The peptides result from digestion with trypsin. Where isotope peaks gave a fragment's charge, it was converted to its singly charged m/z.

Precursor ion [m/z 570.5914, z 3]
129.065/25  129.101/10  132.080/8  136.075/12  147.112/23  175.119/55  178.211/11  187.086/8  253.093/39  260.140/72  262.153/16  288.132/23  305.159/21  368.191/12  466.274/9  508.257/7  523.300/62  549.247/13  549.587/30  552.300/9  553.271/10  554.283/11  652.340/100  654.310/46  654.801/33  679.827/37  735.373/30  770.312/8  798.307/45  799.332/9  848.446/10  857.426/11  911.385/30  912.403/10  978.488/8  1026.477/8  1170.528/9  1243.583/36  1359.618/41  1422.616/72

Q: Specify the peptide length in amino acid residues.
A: The peptide has 13 residues.

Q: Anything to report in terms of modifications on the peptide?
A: Modified: yes (oxidation on M8).

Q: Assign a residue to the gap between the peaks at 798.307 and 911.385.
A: The two peaks differ by 113.078; this matches leucine or isoleucine (L/I), residue mass 113.084.

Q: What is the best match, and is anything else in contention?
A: TWDHEELM(ox)EGYKR [0.99]

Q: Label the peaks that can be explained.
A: 175.119 [y1+], 466.274 [y3+], 523.300 [y4+], 262.153 [y4++], 652.340 [y5+], 1170.528 [y9+], 654.310 [y10++], 1422.616 [y11+], 288.132 [b2+], 798.307 [b6+], 911.385 [b7+], 735.373 [y6-CH4SO+], 260.140 [a2+], 770.312 [a6+], 253.093 [int DH], 136.075 [immonium Y]

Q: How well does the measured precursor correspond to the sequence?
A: The expected m/z is 570.5911, making the error +0.5 ppm.